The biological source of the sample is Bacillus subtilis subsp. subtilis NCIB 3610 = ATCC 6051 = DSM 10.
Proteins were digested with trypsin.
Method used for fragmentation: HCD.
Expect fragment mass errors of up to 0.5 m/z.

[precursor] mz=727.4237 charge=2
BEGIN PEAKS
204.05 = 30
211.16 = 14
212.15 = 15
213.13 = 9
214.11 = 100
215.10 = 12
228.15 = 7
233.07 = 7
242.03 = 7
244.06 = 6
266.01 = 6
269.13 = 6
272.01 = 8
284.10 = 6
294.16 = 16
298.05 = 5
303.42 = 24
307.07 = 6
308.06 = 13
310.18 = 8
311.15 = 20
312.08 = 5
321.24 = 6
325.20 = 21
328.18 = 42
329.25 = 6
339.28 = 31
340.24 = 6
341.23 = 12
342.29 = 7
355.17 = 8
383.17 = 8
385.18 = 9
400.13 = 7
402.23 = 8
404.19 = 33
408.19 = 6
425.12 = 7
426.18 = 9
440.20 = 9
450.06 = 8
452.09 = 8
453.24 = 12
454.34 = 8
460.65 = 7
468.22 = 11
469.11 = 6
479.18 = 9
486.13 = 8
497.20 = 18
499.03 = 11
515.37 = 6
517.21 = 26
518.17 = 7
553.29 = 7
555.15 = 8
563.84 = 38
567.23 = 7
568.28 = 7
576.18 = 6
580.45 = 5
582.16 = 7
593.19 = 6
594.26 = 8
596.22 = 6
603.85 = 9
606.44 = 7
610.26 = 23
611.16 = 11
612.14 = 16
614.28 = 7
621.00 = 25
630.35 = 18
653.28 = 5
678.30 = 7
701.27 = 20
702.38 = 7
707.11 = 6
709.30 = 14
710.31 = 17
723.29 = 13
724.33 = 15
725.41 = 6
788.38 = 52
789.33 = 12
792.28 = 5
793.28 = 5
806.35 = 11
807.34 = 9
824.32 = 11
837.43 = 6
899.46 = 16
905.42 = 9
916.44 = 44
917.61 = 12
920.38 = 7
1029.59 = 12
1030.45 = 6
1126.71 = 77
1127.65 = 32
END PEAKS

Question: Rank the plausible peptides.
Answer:
#1 NVNPLQSAILTVGK | 99%

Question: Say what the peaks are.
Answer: b2 = 214.11, y11 = 1126.71, y8 = 788.38, y9 = 916.44, b3 = 328.18, y11^2 = 563.84, y4 = 404.19, y11 isotope = 1127.65, y2 = 204.05, y5 = 517.21, y12^2 = 621.00, y7 = 701.27, b3-NH3 = 311.15, y6 = 630.35, y9-NH3 = 899.46, y9 isotope = 917.61, y10 = 1029.59, y8 isotope = 789.33, b8-H2O = 806.35, b8 = 824.32, b3-H2O = 310.18, y5 isotope = 518.17, b4 = 425.12, b9-NH3 = 920.38, y7 isotope = 702.38, y10 isotope = 1030.45, b4-NH3 = 408.19

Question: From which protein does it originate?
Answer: N-acetyl-L-cysteine deacetylase (sndA, O34980), residues 250 to 263.

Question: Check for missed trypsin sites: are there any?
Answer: No, none.

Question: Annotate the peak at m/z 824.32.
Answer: Identity of m/z 824.32: b8 - the first 8 residues (NVNPLQSA), charge 1+.